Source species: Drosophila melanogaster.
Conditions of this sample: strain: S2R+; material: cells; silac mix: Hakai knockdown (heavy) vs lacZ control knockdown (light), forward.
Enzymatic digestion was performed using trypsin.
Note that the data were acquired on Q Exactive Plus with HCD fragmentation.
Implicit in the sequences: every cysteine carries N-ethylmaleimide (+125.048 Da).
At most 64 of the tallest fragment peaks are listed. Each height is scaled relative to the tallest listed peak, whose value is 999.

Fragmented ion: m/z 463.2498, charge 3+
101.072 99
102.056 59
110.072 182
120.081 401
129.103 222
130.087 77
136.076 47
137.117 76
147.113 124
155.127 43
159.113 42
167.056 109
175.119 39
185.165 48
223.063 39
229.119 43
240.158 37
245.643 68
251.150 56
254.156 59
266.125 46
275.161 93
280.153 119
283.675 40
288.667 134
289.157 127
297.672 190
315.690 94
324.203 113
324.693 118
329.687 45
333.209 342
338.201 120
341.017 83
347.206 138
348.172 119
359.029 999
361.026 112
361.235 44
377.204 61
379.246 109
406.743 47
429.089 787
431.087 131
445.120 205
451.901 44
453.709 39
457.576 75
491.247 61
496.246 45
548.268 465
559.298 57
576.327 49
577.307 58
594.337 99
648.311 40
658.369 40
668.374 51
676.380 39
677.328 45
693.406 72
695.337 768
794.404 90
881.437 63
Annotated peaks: {"Q immonium": 101.07, "E immonium": 102.06, "H immonium": 110.07, "F immonium": 120.08, "y1-H2O": 129.10, "y1-NH3": 130.09, "y1": 147.11, "b4-NH3++": 245.64, "int(LH)": 251.15, "b4++": 254.16, "y5-NH3++": 266.13, "b5-H2O++": 288.67, "b5-NH3++": 289.16, "b5++": 297.67, "b6-H2O++": 338.20, "b6++": 347.21, "y6++": 348.17, "b3-H2O": 361.24, "y3": 377.20, "b3": 379.25, "precursor-NH3+++": 457.58, "y4": 491.25, "y9-H2O++": 496.25, "y5": 548.27, "b5-H2O": 576.33, "b5-NH3": 577.31, "b5": 594.34, "b6-NH3": 676.38, "y6-H2O": 677.33, "b6": 693.41, "y6": 695.34, "y7": 794.40, "y8": 881.44}
Sequence: KLHQSVFGNTEK (near certain, 99%)
Mods: none
Formula: C61H98N18O19
Calculated monoisotopic mass: 1386.7256 Da
Error: +1.4 ppm
Protein's organism: Drosophila melanogaster
Precursor neutral mass: 1386.728 Da
Residues the ladder does not order: K1-H3, T10-E11